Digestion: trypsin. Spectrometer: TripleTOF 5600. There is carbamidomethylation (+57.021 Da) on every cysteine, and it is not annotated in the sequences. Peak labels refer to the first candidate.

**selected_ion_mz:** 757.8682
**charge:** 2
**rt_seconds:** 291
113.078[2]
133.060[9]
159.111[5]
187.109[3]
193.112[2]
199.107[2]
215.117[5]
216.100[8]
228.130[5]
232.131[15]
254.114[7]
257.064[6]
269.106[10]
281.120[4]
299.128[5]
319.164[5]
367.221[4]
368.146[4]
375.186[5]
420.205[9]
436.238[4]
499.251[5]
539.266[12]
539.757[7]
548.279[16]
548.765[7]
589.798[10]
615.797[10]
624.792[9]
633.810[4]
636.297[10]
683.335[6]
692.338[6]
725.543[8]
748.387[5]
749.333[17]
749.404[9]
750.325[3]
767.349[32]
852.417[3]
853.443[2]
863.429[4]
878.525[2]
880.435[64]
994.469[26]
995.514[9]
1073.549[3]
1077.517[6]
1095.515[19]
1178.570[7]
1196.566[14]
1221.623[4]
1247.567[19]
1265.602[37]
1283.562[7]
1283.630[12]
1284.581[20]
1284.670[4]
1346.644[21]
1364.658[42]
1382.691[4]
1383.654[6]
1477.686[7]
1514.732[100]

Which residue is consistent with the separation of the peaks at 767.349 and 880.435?
Spacing 113.086 -> leucine or isoleucine (L/I), residue mass 113.084.

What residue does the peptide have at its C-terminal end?
Asparagine (N)

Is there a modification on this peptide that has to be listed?
No modifications to list.

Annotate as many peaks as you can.
133.060 is y1; 159.111 is int. SV-CO; 187.109 is int. SV; 232.131 is y2; 269.106 is b2; 319.164 is y3; 420.205 is y4; 539.266 is b11-H2O 2+; 539.757 is b11-NH3 2+; 683.335 is b14-NH3 2+; 748.387 is y7; 749.333 is b8-H2O; 767.349 is b8; 880.435 is b9; 994.469 is b10; 1077.517 is b11-H2O; 1095.515 is b11; 1178.570 is b12-H2O; 1196.566 is b12; 1265.602 is b13-H2O; 1283.630 is b13; 1364.658 is b14-H2O; 1382.691 is b14; 1514.732 is prec

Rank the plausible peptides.
HMGPGSSIINTTSVN
Posterior probability: 0.99
Could also be: none close

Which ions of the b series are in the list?
b2, b8, b9, b10, b11, b12, b13 and b14.

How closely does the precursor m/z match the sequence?
The computed m/z is 757.8670; the error is therefore +1.6 ppm.

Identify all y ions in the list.
y1, y2, y3, y4 and y7.